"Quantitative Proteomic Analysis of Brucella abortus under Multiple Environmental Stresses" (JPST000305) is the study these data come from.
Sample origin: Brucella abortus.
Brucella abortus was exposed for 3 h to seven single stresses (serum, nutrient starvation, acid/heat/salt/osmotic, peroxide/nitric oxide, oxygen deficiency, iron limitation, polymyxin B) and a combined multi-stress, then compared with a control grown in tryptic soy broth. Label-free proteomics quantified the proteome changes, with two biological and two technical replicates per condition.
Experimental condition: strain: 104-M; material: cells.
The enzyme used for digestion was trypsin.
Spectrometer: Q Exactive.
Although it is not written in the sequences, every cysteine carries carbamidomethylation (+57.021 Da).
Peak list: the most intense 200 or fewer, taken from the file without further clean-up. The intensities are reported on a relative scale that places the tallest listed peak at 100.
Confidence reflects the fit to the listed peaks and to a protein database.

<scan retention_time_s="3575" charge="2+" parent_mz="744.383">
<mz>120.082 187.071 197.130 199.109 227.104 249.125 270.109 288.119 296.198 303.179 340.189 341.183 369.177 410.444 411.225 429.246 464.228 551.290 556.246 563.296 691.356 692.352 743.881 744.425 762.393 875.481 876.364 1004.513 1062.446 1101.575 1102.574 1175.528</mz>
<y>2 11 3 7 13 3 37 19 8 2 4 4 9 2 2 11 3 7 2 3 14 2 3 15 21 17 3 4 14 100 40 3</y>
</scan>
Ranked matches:
- GETVPEIAGAVASMR: confident
Modified residues: none
Share of listed intensity explained: 81%
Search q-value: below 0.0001
Source protein: Anthranilate phosphoribosyltransferase (trpD, Q57CZ9)
Protein positions: 50-64
Protein's organism: Brucella abortus
Ions assigned: 1101.575 y11, 1102.574 y11 isotope, 270.109 b3-H2O, 762.393 y8, 288.119 b3, 875.481 y9, 691.356 y7, 227.104 internal PE, 187.071 b2, 369.177 b4-H2O, 551.290 y11 2+, 199.109 internal PE-CO, 340.189 internal PEI, 1004.513 y10, 464.228 y4, 563.296 y5, 197.130 internal VP, 411.225 internal PEIA